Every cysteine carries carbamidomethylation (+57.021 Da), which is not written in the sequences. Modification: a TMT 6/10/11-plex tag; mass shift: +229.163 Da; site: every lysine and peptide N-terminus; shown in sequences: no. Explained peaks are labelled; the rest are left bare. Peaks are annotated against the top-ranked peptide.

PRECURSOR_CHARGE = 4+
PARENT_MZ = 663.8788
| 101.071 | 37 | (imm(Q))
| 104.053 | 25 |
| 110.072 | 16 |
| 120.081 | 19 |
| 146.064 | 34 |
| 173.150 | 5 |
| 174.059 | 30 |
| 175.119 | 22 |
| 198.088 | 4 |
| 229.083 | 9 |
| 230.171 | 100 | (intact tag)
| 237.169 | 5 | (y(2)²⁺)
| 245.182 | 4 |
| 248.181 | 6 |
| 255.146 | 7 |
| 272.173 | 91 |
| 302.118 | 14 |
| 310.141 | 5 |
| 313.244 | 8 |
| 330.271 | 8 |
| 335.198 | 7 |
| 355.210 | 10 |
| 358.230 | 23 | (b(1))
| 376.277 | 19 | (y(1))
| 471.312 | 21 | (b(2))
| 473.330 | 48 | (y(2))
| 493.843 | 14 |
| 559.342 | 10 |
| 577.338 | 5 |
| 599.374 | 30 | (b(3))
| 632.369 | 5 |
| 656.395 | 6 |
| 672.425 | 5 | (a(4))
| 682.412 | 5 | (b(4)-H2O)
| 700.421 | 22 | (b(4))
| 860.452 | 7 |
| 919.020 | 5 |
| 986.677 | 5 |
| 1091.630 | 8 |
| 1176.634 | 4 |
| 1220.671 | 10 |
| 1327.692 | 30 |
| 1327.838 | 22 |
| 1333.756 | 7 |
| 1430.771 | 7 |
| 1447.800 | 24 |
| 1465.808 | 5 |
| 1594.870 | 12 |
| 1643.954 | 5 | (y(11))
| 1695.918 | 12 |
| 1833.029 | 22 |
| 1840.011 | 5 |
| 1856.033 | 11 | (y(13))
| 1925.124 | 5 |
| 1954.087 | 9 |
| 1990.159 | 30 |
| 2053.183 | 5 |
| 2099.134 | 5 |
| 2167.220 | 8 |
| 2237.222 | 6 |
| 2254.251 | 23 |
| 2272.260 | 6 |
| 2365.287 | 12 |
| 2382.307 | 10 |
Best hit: QIQTPPDAGKLNSENQPK
How sure: probable, 90%
Other possibilities: none found
Modified residues: only the fixed ones
Chemical formula: C107[13C]12H197N28[15N]3O36
Theoretical neutral mass: 2651.4851 Da
Mass error: +0.4 ppm
Matched intensity: 33%
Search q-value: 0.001
Source protein: Transcription initiation factor TFIID subunit 3 (TAF3, Q5VWG9)
Protein positions: 361-378
Organism: Homo sapiens
Residues the ladder does not order: P6-D7, A8-Q16

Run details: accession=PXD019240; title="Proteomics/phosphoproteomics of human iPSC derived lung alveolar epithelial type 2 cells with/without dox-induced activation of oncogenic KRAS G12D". The sample comes from Homo sapiens. Recorded for this sample: strain: iPSC line with NKX2-1 GFP and SFTPC tdTomato reporters; material: iPSC-derived alveolar epithelial type 2 cells; genotype: doxycycline-inducible KRAS G12D in AAVS1; extract: whole proteome; tmt mix: doxycycline vs vehicle. Proteins were subjected to digestion with trypsin. Data were collected on Q Exactive HF-X. These are deconvoluted peaks, so an ion of higher charge, the precursor included, can appear at its 1+ m/z.